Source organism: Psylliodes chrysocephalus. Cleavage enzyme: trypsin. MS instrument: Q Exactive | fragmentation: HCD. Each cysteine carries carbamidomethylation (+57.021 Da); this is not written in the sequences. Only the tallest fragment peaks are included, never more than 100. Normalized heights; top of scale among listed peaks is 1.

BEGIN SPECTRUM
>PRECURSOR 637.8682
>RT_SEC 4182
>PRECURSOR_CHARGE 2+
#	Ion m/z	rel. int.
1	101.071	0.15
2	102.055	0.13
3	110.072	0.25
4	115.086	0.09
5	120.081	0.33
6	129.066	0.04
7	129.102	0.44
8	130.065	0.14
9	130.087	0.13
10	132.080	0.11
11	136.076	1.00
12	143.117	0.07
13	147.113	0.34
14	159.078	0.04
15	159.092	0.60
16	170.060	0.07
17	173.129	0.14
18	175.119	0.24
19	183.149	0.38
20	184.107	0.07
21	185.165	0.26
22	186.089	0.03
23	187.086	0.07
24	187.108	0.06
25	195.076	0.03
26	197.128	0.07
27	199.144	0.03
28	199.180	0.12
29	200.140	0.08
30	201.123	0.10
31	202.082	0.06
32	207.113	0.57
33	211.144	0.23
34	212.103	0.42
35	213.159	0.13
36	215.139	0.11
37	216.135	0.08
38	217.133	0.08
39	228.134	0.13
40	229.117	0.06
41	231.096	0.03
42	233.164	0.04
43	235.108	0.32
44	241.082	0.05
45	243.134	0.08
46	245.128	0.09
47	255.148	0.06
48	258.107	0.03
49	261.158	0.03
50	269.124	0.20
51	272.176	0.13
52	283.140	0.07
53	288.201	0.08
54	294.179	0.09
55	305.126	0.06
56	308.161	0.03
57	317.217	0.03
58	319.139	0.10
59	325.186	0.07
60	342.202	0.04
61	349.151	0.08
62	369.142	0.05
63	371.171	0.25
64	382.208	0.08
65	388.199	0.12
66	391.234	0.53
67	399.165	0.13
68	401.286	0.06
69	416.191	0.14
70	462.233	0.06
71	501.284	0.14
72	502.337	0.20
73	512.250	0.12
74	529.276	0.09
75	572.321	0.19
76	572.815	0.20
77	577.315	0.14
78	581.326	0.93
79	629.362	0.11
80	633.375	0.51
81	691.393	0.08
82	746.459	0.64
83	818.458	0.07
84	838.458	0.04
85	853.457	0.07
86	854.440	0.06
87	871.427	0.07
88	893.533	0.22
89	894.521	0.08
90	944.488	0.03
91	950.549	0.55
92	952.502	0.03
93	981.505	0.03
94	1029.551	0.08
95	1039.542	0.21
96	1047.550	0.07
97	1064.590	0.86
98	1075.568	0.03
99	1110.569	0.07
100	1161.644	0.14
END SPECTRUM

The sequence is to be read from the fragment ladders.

The precursor ion at m/z 637.8682 carries charge 2+, so its neutral mass is 1273.722 Da.

y ions: C-terminus first, starting mass water plus a proton (19.018):
y1 175.119: +156.101 = R
y2 288.201: +113.082 = L/I
y3 401.286: +113.085 = L/I
y4 502.337: +101.051 = T
y5 633.375: +131.038 = M
y6 746.459: +113.084 = L/I
y7 893.533: +147.074 = F
y8 950.549: +57.016 = G
y9 1064.590: +114.041 = N
y10 1161.644: +97.054 = P
From the last y ion to the whole peptide (MH+): 113.09 = L/I

The b series is read from the N-terminus and starts from a proton (1.007):
b2 211.144: +210.137 = possibly L/I + P (order not shown)
b3 325.186: +114.042 = N
b4 382.208: +57.022 = G
b5 529.276: +147.068 = F

Spectrum assigned to LPNGFLMTIIR (calc. 1273.722 Da). Telling L from I takes more than these masses.

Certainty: 99%
Annotation: 120.081 -> F immonium, 175.119 -> y1, 183.149 -> a2, 211.144 -> b2, 269.124 -> PNG internal, 288.201 -> y2, 308.161 -> b3-NH3, 319.139 -> NGF internal, 325.186 -> b3, 382.208 -> b4, 401.286 -> y3, 416.191 -> PNGF internal, 501.284 -> a5, 502.337 -> y4, 512.250 -> b5-NH3, 529.276 -> b5, 572.321 -> y10-H2O 2+, 572.815 -> y10-NH3 2+, 581.326 -> y10 2+, 633.375 -> y5, 746.459 -> y6, 893.533 -> y7, 950.549 -> y8, 1064.590 -> y9, 1161.644 -> y10